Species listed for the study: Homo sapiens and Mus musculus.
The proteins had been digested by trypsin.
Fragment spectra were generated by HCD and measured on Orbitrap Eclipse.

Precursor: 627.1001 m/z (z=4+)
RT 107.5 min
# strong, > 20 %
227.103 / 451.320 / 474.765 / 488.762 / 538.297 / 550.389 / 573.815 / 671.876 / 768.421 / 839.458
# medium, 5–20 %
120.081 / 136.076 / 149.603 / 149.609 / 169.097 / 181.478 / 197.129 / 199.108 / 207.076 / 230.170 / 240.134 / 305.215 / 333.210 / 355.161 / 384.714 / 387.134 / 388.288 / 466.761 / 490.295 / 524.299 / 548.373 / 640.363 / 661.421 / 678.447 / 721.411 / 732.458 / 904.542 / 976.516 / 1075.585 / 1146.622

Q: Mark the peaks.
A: 451.320 (y1); 550.389 (y2); 678.447 (y3); 904.542 (y5); 640.363 (b3); 768.421 (b4); 839.458 (b5); 976.516 (b6); 488.762 (b6^2+); 1075.585 (b7); 538.297 (b7^2+); 1146.622 (b8); 573.815 (b8^2+); 671.876 (b10^2+); 721.411 (b11^2+); 661.421 (y3-NH3); 169.097 (internal AP); 197.129 (internal PV); 199.108 (internal PE-CO); 227.103 (internal PE); 355.161 (internal PEQ); 387.134 (internal C[+57.0215]PE); 120.081 (imm F); 305.215 (cleaved tag)

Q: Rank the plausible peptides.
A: [+304.2071]-STFQAHVAPVVC[+57.0215]PEQVK[+304.2071]
Confidence: very strong
Alternatives: none

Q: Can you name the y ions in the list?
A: y1, y2, y3 and y5.

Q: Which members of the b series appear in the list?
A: b3, b4, b5, b6, b7, b8, b10 and b11.

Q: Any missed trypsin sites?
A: Missed sites: 0.

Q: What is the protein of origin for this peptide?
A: Protein IMPACT (Impact, O55091, Mus musculus), residues 183 to 199.